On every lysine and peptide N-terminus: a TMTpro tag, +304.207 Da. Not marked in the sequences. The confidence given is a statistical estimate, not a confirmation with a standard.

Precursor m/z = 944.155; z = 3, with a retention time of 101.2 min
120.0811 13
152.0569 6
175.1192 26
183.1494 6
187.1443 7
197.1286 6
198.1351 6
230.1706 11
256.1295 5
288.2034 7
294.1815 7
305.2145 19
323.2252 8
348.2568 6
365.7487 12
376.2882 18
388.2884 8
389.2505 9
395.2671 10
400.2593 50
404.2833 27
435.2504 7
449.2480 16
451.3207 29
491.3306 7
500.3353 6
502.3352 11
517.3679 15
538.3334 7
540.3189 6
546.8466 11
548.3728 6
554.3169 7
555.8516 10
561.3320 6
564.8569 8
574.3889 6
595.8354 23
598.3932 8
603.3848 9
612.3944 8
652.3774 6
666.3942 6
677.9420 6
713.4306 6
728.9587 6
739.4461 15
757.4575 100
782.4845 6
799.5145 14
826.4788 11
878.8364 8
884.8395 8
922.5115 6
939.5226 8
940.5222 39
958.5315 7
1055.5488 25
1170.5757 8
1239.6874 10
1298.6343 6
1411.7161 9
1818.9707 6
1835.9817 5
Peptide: VLGRS[+79.9663]PLTILQDDNS[+79.9663]PGTLTLR
Est. probability: 99%
PTMs: phosphorylation on S5 and phosphorylation on S15
Elemental formula: C110[13C]7H203N31[15N]2O43P2
Calculated monoisotopic mass: 2829.4363 Da
Explained intensity: 65%
Organism: Mus musculus
What each peak is: 757.4575 -> y7, 400.2593 -> b5-98^2, 940.5222 -> y9-98, 404.2833 -> b1, 175.1192 -> y1, 1055.5488 -> y10-98, 595.8354 -> b8-18^2, 305.2145 -> intact tag, 376.2882 -> a1, 449.2480 -> b5^2, 739.4461 -> y7-18, 517.3679 -> b2, 799.5145 -> b5-98, 365.7487 -> b4^2, 826.4788 -> y8-98, 502.3352 -> y4, 555.8516 -> b8-98^2, 1411.7161 -> y13-98, 389.2505 -> y3, 603.3848 -> y5, 1170.5757 -> y11-98, 612.3944 -> b9-98^2, 554.3169 -> b7^2, 288.2034 -> y2, 574.3889 -> b3, 652.3774 -> b9-18^2, 1298.6343 -> y12-98, 256.1295 -> internal PGT, 1835.9817 -> y17-98

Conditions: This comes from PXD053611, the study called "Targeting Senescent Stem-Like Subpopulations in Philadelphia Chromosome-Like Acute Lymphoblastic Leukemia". Organism: Mus musculus. The sample: run type: fraction series; material: leukemia cells from xenograft; health: CRLF2-rearranged Ph-like B-cell acute lymphoblastic leukemia; treatment: ruxolitinib in vivo; extract: TiO2 phosphopeptide enrichment; mixed channels: ruxolitinib 0, 3, 7, 28, 56 days in two xenograft models; fraction: 9. Enzyme: trypsin. The peptide ions were fragmented by HCD; the mass spectrometer was Q Exactive HF.